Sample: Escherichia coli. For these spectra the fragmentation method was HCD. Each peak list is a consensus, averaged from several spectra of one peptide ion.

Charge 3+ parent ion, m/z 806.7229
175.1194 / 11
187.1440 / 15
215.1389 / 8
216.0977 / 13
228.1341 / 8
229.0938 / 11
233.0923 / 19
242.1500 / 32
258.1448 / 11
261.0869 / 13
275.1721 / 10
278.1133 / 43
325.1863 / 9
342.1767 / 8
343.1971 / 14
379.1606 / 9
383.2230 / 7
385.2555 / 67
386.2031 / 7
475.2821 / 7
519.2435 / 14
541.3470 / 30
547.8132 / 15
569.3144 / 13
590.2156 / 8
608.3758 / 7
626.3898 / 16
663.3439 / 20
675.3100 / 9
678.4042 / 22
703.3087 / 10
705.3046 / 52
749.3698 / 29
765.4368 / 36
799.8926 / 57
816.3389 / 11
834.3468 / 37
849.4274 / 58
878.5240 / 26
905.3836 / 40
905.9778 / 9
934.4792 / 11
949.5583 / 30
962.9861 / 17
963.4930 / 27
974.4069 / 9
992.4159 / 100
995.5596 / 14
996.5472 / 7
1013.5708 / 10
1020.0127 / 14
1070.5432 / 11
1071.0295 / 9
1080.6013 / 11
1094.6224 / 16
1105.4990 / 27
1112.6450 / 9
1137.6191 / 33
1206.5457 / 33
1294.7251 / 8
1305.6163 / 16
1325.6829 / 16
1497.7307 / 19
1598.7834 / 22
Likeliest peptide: YNTN(+0.98)GGIVTGDGMGMALSHGVPLR (very high)
Chemical formula: C102H164N30O34S2 | Explained intensity: 54% | From protein: Fumarate reductase flavoprotein subunit (frdA, P00363) | Location: 202-225 | Organism: Escherichia coli | Order taken from the database: Y1-N2, G10-D11, G12-M13, G20-V21, P22-L23
Fragment matches: 175.12 -> y1 | 385.26 -> y3 | 541.35 -> y5 | 678.40 -> y6 | 765.44 -> y7 | 383.22 -> y7 2+ | 878.52 -> y8 | 949.56 -> y9 | 475.28 -> y9 2+ | 1080.60 -> y10 | 1137.62 -> y11 | 569.31 -> y11 2+ | 1325.68 -> y13 | 663.34 -> y13 2+ | 1497.73 -> y15 | 749.37 -> y15 2+ | 1598.78 -> y16 | 799.89 -> y16 2+ | 849.43 -> y17 2+ | 905.98 -> y18 2+ | 934.48 -> y19 2+ | 962.99 -> y20 2+ | 1071.03 -> y22 2+ | 278.11 -> b2 | 379.16 -> b3 | 261.09 -> b2-NH3 | 590.22 -> b6-H2O | 703.31 -> b7-H2O | 216.10 -> NT internal | 228.13 -> GGI internal | 258.14 -> VTG internal | 963.49 -> y20 2+ iso1